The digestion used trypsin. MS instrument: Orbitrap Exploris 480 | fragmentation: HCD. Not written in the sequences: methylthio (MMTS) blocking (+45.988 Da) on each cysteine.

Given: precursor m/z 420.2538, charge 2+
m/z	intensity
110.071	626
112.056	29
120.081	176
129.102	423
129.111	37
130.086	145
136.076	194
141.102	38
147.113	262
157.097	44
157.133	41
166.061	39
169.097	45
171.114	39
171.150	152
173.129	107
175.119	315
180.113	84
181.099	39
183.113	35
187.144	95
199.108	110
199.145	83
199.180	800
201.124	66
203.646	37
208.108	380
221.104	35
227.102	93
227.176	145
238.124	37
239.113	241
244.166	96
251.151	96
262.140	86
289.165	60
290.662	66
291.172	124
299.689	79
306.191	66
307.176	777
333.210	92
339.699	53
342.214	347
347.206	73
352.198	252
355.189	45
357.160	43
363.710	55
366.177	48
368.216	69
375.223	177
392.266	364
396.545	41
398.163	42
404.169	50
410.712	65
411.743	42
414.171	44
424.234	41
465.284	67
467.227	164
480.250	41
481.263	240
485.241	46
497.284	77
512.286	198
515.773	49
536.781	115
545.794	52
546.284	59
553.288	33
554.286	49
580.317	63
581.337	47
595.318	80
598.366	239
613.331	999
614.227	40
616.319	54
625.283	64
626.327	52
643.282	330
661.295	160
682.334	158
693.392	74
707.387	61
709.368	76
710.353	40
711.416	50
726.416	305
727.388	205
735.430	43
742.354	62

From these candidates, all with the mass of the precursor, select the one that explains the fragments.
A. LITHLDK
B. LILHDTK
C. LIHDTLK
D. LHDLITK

Answer: A (LITHLDK).

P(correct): 0.99
Fragment assignments: imm(H) 110.071; y1-H2O 129.102; y1-NH3 130.086; y1 147.113; a2 199.180; b2 227.176; y2 262.140; b6 2+ 347.206; internal ITH 352.198; y6 2+ 363.710; internal HLD 366.177; y3 375.223; p-NH3 2+ 411.743; b4 465.284; internal THLD 467.227; y4 512.286; y5-H2O 595.318; y5 613.331; b6 693.392; y6 726.416